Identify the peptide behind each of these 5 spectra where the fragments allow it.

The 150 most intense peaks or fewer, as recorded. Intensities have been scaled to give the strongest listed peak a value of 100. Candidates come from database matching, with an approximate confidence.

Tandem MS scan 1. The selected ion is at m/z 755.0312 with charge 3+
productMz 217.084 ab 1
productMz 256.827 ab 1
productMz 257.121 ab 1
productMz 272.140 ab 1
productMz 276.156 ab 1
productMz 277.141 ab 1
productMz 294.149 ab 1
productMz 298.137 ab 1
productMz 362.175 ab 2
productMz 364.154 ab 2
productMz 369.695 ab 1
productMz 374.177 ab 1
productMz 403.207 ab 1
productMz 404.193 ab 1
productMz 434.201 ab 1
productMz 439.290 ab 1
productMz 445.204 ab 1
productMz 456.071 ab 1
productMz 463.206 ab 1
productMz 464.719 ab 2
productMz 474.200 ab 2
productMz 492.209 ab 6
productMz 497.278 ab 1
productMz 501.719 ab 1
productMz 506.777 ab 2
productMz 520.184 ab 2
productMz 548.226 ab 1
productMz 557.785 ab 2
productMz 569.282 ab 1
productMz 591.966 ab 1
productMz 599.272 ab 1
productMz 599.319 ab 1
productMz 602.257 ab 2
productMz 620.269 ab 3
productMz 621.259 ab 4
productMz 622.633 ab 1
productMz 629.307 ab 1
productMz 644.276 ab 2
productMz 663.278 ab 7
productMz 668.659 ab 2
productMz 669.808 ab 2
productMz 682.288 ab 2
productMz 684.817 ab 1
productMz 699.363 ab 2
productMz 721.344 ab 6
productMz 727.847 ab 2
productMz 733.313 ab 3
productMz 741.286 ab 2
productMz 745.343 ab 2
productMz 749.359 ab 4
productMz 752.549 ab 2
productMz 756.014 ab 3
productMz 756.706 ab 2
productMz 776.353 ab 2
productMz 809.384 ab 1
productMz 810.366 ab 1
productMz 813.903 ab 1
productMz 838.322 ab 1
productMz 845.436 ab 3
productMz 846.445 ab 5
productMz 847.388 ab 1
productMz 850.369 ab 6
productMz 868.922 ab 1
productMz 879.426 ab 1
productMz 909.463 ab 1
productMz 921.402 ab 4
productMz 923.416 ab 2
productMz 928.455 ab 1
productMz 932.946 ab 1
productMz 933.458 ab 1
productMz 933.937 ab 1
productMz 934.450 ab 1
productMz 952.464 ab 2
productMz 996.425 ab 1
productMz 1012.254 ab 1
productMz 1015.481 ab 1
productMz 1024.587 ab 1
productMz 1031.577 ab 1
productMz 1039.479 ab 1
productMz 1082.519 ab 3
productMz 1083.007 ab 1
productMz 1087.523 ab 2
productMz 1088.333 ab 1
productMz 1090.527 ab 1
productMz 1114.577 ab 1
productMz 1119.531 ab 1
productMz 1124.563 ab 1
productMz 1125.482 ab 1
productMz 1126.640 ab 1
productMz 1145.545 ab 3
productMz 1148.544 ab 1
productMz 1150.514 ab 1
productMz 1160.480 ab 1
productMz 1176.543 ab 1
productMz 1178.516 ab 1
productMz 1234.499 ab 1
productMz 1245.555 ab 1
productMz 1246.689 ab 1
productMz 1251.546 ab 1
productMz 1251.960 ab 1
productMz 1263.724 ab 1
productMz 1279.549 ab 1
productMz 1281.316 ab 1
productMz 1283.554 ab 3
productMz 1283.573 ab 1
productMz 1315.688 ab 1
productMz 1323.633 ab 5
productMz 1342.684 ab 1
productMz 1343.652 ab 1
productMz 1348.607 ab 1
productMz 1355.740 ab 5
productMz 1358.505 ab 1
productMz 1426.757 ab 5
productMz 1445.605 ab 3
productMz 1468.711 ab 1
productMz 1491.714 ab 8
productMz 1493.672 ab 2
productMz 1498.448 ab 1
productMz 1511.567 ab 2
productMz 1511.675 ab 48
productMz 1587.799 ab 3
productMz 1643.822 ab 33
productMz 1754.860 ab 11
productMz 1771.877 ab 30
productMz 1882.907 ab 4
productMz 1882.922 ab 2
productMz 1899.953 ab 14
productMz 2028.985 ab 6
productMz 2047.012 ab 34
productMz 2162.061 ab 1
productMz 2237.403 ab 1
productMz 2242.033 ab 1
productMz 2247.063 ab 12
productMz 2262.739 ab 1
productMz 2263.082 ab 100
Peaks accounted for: 217.084: b2, 276.156: y2, 364.154: b3, 474.200: b4-18, 492.209: b4, 506.777: y8^2+, 599.319: y5, 602.257: b5-18, 620.269: b5, 721.344: y17^3+, 749.359: p-17^3+, 813.903: y13-17^2+, 1015.481: y16-17^2+, 1150.514: b9, 1251.546: b10, 1355.740: y10, 1426.757: y11, 1643.822: y13, 1754.860: y14-17, 1771.877: y14, 1882.907: y15-17, 1899.953: y15, 2028.985: y16-18, 2047.012: y16, 2162.061: y17, 2263.082: p
Top candidate: TDFQQGC[+57.0215]AK[+114.0429]TLYHSVHEK
Assignment confidence: outside chance
Alternative assignments: none found

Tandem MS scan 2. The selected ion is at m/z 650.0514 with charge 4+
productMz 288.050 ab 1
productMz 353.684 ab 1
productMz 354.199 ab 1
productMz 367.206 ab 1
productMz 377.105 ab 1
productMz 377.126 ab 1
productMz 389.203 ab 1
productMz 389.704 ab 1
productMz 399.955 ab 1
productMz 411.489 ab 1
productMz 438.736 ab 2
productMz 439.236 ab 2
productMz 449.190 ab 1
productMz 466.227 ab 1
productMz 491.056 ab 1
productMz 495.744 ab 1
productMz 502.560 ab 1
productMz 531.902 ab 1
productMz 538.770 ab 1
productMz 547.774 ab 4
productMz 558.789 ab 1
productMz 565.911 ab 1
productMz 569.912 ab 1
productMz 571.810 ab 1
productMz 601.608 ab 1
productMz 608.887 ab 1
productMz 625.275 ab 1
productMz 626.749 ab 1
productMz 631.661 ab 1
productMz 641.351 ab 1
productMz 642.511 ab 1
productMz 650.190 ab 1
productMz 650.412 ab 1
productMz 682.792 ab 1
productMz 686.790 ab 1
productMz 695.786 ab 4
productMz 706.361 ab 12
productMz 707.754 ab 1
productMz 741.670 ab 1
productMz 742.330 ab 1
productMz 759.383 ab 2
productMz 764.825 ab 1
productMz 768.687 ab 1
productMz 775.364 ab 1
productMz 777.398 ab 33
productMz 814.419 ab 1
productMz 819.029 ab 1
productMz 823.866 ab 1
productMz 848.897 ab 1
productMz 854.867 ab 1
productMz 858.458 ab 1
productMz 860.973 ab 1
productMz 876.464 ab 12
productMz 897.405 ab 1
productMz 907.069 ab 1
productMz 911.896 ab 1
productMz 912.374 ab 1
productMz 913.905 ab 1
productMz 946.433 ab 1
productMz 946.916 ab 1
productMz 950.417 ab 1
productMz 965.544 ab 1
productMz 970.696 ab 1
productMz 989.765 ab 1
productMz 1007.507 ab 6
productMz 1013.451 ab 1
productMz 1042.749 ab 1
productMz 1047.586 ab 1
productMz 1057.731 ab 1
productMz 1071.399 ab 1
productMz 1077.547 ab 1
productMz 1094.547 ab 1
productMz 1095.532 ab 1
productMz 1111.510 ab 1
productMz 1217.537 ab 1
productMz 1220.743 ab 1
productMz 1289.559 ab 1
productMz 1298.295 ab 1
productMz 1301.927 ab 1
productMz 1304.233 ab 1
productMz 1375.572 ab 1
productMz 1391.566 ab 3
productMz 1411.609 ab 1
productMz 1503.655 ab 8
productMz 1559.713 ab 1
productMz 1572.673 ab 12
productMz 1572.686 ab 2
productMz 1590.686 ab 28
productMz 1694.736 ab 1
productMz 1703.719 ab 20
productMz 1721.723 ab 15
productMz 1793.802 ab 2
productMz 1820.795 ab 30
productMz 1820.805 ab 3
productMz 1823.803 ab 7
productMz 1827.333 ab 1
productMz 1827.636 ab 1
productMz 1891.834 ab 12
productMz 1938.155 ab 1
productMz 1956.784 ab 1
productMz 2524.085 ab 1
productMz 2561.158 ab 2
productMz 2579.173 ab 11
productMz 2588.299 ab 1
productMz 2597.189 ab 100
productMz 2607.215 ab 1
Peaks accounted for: 353.684: y5^2+, 389.203: y6^2+, 438.736: y7^2+, 439.236: y7^2+ isotope, 495.744: y8-17^2+, 538.770: y9-18^2+, 547.774: y9^2+, 641.351: b5, 686.790: b11-18^2+, 695.786: b11^2+, 706.361: y5, 759.383: y6-18, 777.398: y6, 858.458: y7-18, 876.464: y7, 1007.507: y8, 1094.547: y9, 1217.537: b20-17^2+, 1503.655: b12, 1572.673: b13-18, 1590.686: b13, 1703.719: b14-18, 1721.723: b14, 1820.795: b15, 1823.803: y15-18, 1891.834: b16, 2597.189: p
Top candidate: FHTVRDEEC[+57.0215]SELSMVADK[+86.0368]TEK
Assignment confidence: uncertain
Alternative assignments: none found

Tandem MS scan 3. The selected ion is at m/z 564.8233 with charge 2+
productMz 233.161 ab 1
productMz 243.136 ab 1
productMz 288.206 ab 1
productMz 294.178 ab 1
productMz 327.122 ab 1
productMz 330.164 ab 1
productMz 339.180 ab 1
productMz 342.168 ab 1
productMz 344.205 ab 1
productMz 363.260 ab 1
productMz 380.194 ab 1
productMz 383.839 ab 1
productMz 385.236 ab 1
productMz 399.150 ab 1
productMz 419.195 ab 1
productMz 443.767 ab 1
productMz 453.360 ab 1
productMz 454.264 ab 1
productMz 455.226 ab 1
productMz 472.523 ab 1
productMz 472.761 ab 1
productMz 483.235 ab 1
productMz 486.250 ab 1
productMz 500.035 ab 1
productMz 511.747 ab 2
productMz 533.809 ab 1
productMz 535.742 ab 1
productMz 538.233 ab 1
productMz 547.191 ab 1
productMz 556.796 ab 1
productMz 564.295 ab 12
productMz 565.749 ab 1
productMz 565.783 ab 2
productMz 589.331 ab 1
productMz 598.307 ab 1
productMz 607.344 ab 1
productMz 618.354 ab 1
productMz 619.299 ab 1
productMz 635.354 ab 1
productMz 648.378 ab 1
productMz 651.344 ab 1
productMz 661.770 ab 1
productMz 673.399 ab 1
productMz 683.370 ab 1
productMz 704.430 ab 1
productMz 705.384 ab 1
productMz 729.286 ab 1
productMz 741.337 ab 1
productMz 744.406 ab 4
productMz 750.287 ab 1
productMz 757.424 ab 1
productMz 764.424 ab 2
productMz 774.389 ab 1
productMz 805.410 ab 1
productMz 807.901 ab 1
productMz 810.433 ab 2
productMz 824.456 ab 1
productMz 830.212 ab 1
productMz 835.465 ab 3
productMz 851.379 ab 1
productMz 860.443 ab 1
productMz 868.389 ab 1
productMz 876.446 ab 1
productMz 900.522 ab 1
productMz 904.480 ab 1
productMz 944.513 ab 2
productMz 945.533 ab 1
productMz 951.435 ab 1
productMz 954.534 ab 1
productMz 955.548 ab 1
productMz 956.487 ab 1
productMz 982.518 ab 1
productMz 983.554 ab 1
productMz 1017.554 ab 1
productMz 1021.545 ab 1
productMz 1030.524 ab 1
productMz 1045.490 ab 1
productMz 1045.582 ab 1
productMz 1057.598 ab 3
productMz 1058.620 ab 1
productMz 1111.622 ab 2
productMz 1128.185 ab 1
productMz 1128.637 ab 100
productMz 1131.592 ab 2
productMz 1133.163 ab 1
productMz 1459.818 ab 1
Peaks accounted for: 294.178: y2, 385.236: b3, 472.761: y7^2+, 589.331: y5-18, 607.344: y5, 651.344: b5, 744.406: y6, 764.424: b6, 835.465: b7, 944.513: y7, 954.534: a8, 982.518: b8, 1057.598: y8, 1128.637: p
Top candidate: ALK[+72.0211]HELAFK
Assignment confidence: uncertain
Alternative assignments: none found

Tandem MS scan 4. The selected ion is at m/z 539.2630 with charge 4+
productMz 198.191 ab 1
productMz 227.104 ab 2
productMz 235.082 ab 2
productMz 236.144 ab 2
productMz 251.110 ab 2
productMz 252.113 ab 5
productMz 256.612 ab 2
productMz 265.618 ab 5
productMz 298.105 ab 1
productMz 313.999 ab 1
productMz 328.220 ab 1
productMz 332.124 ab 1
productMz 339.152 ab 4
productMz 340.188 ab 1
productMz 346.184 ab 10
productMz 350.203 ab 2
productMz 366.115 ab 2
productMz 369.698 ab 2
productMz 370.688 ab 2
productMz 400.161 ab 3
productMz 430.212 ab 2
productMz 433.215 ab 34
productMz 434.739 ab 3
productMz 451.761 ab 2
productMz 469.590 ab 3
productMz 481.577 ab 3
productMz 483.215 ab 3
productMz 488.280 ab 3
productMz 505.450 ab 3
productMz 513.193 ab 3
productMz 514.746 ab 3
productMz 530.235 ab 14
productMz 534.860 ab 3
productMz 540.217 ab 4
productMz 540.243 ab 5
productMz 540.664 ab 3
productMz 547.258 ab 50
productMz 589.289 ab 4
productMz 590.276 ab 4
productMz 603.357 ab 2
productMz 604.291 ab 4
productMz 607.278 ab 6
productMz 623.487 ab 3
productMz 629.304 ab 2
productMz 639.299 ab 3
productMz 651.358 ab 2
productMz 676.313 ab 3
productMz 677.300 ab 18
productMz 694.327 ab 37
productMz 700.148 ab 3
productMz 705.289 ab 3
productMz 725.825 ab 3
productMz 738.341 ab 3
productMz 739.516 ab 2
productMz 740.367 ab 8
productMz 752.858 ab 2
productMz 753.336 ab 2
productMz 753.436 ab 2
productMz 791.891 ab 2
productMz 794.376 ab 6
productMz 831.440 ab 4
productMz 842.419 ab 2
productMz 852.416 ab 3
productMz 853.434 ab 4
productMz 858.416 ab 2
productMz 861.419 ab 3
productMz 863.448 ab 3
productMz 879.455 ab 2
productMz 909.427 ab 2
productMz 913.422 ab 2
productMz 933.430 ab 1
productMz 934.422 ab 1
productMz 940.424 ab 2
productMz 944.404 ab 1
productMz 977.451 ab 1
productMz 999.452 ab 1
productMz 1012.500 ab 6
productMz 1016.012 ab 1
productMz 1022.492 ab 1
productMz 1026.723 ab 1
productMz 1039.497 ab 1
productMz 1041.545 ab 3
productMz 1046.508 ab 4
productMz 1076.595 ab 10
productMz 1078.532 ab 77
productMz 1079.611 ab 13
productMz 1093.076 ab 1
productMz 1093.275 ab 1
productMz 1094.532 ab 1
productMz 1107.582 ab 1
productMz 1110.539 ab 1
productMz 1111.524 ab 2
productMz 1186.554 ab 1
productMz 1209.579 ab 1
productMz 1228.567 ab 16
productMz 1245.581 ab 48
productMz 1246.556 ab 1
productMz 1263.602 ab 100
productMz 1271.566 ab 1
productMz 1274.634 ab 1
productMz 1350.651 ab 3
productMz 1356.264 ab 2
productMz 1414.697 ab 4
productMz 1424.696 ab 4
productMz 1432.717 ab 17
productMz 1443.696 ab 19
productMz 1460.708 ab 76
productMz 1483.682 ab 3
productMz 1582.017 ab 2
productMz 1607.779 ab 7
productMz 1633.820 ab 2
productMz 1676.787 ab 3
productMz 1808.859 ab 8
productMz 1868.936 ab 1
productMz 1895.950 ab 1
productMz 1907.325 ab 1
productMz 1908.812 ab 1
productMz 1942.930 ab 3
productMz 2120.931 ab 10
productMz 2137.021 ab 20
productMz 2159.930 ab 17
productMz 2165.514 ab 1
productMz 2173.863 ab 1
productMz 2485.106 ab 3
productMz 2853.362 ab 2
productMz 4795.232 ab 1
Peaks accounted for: 235.082: b2-17, 252.113: b2, 265.618: y5-17^2+, 339.152: y6-17^2+, 346.184: y3, 430.212: GQML internal, 433.215: y4, 514.746: b10-17^2+, 530.235: y5-17, 547.258: y5, 589.289: b6-18, 590.276: b6-17, 676.313: y6-18, 677.300: y6-17, 694.327: y6, 738.341: b7, 852.416: b16-18^2+, 858.416: y16-17^2+, 861.419: b16^2+, 933.430: b18^2+, 1228.567: b13-18, 1246.556: b13, 1432.717: a14, 1443.696: b14-17, 1460.708: b14, 1607.779: b15, 1808.859: b17
Top candidate: NHVAGQMLHGGGSK[+86.0368]FNSGNR
Assignment confidence: uncertain
Alternative assignments: none found

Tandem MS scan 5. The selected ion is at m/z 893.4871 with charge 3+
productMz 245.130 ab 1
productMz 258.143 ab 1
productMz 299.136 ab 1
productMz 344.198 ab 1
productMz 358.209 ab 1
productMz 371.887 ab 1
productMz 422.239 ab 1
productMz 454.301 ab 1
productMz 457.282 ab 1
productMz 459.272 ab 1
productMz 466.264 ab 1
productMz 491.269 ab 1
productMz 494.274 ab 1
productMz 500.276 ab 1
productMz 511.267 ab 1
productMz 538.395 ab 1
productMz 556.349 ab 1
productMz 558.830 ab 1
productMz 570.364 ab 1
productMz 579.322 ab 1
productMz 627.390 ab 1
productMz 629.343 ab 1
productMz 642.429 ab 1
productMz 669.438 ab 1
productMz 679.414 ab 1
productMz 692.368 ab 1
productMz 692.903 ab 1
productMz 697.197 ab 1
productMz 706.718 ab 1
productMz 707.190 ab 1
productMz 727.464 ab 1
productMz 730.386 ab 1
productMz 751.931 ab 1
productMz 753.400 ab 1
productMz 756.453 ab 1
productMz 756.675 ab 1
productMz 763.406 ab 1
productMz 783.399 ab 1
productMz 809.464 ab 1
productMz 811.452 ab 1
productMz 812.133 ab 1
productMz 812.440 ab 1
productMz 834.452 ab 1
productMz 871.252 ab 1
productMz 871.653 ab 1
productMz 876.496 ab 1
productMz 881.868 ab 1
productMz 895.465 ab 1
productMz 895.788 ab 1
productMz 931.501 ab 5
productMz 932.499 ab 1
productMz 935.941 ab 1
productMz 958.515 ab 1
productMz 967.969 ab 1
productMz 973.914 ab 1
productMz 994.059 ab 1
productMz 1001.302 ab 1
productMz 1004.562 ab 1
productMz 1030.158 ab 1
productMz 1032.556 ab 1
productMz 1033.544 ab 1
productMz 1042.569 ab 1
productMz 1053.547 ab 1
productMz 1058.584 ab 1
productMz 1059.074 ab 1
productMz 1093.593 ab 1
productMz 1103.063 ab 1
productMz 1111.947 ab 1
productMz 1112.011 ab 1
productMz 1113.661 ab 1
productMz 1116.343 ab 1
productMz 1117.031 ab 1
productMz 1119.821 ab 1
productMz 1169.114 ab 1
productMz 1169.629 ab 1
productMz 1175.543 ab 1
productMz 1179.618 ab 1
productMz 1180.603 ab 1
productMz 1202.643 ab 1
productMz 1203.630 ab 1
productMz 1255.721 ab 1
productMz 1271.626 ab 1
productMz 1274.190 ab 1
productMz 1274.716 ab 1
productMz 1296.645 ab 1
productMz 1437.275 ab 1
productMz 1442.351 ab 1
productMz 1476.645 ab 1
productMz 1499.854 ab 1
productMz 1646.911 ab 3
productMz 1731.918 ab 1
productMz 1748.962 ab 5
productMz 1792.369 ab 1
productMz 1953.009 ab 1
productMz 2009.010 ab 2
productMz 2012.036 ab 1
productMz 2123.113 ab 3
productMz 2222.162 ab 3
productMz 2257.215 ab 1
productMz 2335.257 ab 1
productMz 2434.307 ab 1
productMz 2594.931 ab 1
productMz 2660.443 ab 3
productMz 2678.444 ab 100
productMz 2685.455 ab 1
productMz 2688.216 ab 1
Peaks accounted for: 245.130: b2, 258.143: y2-17, 344.198: b3, 422.239: y3, 457.282: b4, 556.349: b5, 669.438: b6, 692.368: y6, 763.406: y7, 783.399: y14^2+, 834.452: y8, 931.501: y9, 932.499: y9 isotope, 1032.556: y10, 1053.547: y19-17^2+, 1093.593: b20^2+, 1113.661: b10, 1179.618: y11, 1202.643: b22^2+, 1499.854: b13, 1646.911: b14, 1953.009: y17, 2123.113: y19, 2222.162: y20, 2257.215: b21, 2335.257: y21, 2434.307: y22, 2678.444: p
Top candidate: MIVIVLGHHLGK[+86.0368]DFTPAAQAAFQK
Assignment confidence: uncertain
Alternative assignments: none found

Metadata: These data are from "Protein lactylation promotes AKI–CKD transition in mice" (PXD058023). Organism(s): Mus musculus. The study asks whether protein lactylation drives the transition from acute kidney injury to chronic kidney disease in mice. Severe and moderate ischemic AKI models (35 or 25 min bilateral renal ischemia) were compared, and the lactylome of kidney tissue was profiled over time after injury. enzyme=trypsin. Acquisition instrument: timsTOF Pro. Fragment peaks have been charge-reduced to 1+ wherever their charge could be determined.